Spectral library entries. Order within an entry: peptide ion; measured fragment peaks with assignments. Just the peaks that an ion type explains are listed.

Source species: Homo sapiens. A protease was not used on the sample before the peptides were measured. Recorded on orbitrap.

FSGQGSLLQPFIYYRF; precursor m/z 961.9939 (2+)
120.081  417 (imm F) | 136.076  408 (imm Y) | 173.129  49 (internal SL-CO) | 201.123  85 (internal SL) | 207.113  88 (a2)
217.134  49 (internal PF-CO) | 235.108  108 (b2) | 240.135  98 (internal GSL-H2O) | 242.150  46 (internal LQ) | 245.129  85 (internal PF)
258.146  45 (internal GSL) | 274.119  49 (b3-H2O) | 358.213  93 (internal PFI) | 485.252  47 (y3) | 648.315  188 (y4)
761.397  71 (y5) | 840.444  49 (internal PFIYYR) | 988.492  75 (y7-NH3) | 1005.520  1000 (y7) | 1116.552  80 (y8-NH3)
1133.578  428 (y8) | 1246.664  405 (y9) | 1359.750  202 (y10) | 1446.777  144 (y11) | 1503.802  311 (y12)
Probability: 0.99